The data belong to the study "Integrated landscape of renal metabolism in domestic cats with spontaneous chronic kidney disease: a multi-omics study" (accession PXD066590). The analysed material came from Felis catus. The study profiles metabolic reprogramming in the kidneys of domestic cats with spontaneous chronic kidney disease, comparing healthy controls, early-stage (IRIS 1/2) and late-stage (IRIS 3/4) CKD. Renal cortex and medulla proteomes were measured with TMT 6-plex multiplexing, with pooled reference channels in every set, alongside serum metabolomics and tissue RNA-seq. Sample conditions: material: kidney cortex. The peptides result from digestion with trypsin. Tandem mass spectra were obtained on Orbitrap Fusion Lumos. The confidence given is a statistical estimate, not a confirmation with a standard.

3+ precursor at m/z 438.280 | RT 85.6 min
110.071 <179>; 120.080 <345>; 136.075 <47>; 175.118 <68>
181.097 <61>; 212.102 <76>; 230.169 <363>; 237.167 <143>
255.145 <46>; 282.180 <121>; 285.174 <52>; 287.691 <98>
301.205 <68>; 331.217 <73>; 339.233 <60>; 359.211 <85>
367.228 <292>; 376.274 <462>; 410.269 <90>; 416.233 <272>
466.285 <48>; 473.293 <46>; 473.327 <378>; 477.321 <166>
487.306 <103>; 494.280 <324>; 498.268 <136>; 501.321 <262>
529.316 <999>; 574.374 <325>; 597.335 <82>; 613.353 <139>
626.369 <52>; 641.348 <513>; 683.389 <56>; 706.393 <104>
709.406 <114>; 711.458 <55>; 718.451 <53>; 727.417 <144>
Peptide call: (tmt)-EGIPLPTK(tmt)
Estimated probability: 0.99
Matched intensity: 44%
Taxon: Felis catus
Measured neutral mass: 1311.818 Da
Explained peaks: b3 at 529.32 | y1 at 376.27 | whole tag at 230.17 | y3 at 574.37 | b2 at 416.23 | a3 at 501.32 | y2 at 477.32 | y3++ at 287.69 | b1 at 359.21 | a1 at 331.22 | b4 at 626.37